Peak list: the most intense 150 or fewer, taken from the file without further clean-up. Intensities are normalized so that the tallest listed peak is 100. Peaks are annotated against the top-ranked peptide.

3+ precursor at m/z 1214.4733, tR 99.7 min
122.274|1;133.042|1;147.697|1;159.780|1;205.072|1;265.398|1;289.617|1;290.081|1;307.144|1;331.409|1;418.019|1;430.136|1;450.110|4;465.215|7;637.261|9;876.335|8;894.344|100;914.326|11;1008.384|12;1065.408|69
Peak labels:
* 133.042 = a1
* 290.081 = b2
* 307.144 = y2
* 430.136 = int PC[Carbamidomethyl]GN[Deamidated]
* 450.110 = b3
* 465.215 = y4
* 637.261 = y6
* 876.335 = y8-18
* 894.344 = y8
* 914.326 = b7
* 1008.384 = y9
* 1065.408 = y10
Suggested sequence: C[Carbamidomethyl]EC[Carbamidomethyl]PFGYILAGNEC[Carbamidomethyl]VDTDEC[Carbamidomethyl]SVGNPC[Carbamidomethyl]GN[Deamidated]GTC[Carbamidomethyl]K, 85%
Formula: C145H221N41O57S6
Mass error: +0.0 ppm
Share of listed intensity explained: 99%
Bonds covered: 9 of 31
Source protein: Fibrillin-1 (FBN1, P35555)
Species: Homo sapiens
Precursor neutral mass: 3640.398 Da

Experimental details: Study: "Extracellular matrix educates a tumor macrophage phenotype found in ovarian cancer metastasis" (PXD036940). Derived from Homo sapiens. Sample conditions: clinical group: ovarian cancer metastasis; extract: ECM enrichment, urea solubilization, trypsin digest. Cleavage enzyme: trypsin. The instrument in this experiment was Q Exactive.